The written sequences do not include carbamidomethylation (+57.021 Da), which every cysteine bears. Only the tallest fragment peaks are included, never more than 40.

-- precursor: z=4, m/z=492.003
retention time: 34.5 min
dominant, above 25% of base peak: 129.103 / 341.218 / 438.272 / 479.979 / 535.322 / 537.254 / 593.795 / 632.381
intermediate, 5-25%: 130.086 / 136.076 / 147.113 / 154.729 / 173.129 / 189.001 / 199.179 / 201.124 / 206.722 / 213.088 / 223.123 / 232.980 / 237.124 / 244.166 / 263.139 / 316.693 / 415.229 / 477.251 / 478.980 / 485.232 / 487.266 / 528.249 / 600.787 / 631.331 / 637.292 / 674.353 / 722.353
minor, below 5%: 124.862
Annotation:
- y1-H2O, 129.10
- y1-NH3, 130.09
- y1, 147.11
- internal DP, 213.09
- y2, 244.17
- y6++, 316.69
- y3, 341.22
- y4, 438.27
- b9-H2O++, 528.25
- y5, 535.32
- b9++, 537.25
- b10++, 593.80
- b5, 631.33
- y6, 632.38
Peptide candidates:
1. KHHLDPDTELM[Oxidation]PPPPPK (0.99)
Mods: oxidation on M11; Elemental formula: C88H137N23O26S; Theoretical neutral mass: 1963.9826 Da; Explained intensity: 67%; Bond coverage: 9 of 16; Taxon: Homo sapiens; Measured neutral mass: 1963.983 Da; Residues whose order the peaks leave open: K1-D5, P6-E9

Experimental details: Sample organism: Homo sapiens. Enzyme used for proteolysis: trypsin. Peptide fragmentation: HCD.